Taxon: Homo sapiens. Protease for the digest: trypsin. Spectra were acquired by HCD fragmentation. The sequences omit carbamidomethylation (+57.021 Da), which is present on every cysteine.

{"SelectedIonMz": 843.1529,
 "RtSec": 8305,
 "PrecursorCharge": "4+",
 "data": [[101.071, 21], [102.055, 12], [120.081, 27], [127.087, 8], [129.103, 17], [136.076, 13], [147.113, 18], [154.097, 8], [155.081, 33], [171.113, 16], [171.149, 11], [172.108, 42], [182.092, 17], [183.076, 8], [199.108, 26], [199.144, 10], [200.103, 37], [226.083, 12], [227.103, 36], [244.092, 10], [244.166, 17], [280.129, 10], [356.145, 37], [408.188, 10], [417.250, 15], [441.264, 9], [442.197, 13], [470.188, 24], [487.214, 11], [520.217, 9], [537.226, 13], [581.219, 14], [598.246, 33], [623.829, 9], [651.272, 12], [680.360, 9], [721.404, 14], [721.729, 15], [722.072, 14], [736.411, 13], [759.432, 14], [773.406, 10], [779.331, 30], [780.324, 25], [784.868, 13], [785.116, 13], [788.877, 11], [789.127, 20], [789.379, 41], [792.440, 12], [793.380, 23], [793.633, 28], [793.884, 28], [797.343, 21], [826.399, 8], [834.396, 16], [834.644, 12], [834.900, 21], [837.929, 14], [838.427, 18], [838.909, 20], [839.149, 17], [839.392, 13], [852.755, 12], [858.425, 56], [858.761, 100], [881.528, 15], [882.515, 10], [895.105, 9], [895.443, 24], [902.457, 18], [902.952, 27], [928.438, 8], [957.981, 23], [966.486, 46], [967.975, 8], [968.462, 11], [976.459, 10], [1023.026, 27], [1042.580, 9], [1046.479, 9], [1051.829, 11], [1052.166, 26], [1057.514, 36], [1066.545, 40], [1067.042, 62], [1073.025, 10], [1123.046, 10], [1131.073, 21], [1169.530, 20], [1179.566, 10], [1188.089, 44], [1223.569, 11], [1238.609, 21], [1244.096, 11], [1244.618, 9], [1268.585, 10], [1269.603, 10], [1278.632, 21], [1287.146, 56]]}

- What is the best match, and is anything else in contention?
  QAPEENQPTNESLQEEWIPFRRVEEGEK
Chance of being right: 0.99

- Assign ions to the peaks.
  147.113 = y1 | 623.829 = y10^2 | 773.406 = y12^2 | 837.929 = y13^2 | 902.457 = y14^2 | 966.486 = y15^2 | 1023.026 = y16^2 | 1066.545 = y17^2 | 1131.073 = y18^2 | 1188.089 = y19^2 | 1238.609 = y20^2 | 1287.146 = y21^2 | 858.425 = y21^3 | 1057.514 = y26^3 | 793.380 = y26^4 | 200.103 = b2 | 797.343 = b7 | 129.103 = y1-H2O | 957.981 = y15-NH3^2 | 1179.566 = y19-NH3^2 | 1278.632 = y21-NH3^2 | 182.092 = b2-H2O | 183.076 = b2-NH3 | 280.129 = b3-NH3 | 408.188 = b4-H2O | 537.226 = b5-H2O | 651.272 = b6-H2O | 779.331 = b7-H2O | 780.324 = b7-NH3 | 101.071 = a1 | 172.108 = a2 | 838.909 = precursor-NH3^4 | 356.145 = internal-PEE | 470.188 = internal-PEEN | 598.246 = internal-PEENQ | 102.055 = Imm-E | 120.081 = Imm-F | 793.633 = y26^4 isotope | 793.884 = y26^4 2nd isotope | 838.427 = y13^2 isotope | 858.761 = y21^3 isotope | 902.952 = y14^2 isotope | 1067.042 = y17^2 isotope